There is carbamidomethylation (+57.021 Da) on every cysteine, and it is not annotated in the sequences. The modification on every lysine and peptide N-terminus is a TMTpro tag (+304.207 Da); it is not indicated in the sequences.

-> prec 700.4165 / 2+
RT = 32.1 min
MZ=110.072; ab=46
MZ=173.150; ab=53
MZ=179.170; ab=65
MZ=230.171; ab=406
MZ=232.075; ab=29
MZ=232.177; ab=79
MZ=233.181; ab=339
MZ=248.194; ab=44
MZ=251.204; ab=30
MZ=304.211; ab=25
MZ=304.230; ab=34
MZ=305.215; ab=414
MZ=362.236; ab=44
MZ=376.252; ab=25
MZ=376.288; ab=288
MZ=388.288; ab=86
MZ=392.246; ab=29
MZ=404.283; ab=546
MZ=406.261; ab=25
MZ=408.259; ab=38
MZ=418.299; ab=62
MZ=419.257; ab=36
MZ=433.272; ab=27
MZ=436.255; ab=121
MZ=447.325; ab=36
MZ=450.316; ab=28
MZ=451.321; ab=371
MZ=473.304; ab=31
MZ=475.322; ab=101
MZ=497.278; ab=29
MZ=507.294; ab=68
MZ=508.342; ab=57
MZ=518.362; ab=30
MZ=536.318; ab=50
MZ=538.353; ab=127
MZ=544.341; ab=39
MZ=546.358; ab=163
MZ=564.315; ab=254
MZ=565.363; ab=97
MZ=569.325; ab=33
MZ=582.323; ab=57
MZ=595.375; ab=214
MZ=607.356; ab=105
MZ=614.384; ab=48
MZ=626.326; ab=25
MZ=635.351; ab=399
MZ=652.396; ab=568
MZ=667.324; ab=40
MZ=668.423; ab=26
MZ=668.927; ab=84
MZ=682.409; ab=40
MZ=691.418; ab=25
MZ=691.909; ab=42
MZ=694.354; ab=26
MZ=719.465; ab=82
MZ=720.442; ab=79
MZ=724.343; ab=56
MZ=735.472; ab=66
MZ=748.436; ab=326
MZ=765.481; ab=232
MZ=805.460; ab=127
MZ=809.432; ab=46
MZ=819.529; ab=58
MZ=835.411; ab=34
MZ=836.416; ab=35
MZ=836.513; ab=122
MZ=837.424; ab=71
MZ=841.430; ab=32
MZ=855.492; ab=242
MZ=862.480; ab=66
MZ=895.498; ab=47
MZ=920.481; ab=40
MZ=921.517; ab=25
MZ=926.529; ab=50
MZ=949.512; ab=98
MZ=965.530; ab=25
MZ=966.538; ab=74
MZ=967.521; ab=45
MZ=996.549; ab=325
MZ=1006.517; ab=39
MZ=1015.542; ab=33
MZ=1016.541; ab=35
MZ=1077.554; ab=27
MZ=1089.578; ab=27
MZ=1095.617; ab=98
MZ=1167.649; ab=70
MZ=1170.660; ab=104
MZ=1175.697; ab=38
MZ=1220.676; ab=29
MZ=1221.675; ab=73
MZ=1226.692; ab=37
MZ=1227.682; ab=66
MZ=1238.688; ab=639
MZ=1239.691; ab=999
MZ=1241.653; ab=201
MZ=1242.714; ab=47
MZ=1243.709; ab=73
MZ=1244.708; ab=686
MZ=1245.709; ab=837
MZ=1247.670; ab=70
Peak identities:
451.321 y1+ +K
538.353 y2+ +S
595.375 y3+ +G
652.396 y4+ +G
765.481 y5+ +L
836.513 y6+ +A
996.549 y7+ +C
404.283 b1+ +V
564.315 b2+ +C
635.351 b3+ +A
748.436 b4+ +L
805.460 b5+ +G
862.480 b6+ +G
949.512 b7+ +S
376.288 a1+
536.318 a2+
607.356 a3+
720.442 a4+
921.517 a7+
691.418 precursor-H2O++
691.909 precursor-NH3++
305.215 whole tag
Possible identities:
* VCALGGSK (confidence 0.99)
Theoretical neutral mass: 1398.8150 Da
Precursor error: +2.4 ppm
Source protein: WD repeat-containing protein 1 (WDR1, O75083)
Precursor neutral mass: 1398.818 Da
Stretches of unproven order: none
Apparently also in the isolation window: MACGLGGK, 2+, precursor 701.40. Ions: b2+ 507.294, y2+ 508.342, y3+ 565.363, b3+ 667.324, b4+ 724.343, y5+ 735.472, b5+ 837.424, y6+ 895.498, y7+ 966.538

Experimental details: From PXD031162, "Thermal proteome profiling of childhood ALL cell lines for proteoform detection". Species: Homo sapiens. Sample details: material: cells; health: childhood B cell precursor acute lymphoblastic leukemia; extract: soluble protein after heat treatment; fraction: 57. Protease used: trypsin. Peptides were fragmented with HCD and the spectra were recorded on Q Exactive HF.